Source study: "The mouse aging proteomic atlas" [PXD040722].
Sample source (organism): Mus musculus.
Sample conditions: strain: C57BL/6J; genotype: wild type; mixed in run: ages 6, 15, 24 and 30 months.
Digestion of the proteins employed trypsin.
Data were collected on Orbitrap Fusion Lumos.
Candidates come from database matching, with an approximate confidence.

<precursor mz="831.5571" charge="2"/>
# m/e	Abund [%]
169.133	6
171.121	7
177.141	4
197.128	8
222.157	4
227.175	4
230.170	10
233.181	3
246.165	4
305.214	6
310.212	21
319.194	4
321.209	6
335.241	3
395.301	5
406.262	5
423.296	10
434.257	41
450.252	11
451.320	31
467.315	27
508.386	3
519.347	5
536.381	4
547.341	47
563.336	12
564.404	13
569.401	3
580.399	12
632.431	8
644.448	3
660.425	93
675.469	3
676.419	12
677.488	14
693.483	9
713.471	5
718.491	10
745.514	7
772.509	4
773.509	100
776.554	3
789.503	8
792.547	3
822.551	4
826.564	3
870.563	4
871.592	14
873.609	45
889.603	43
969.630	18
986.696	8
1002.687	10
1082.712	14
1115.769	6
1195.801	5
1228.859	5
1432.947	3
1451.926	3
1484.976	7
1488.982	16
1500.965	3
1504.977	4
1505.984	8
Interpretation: unassigned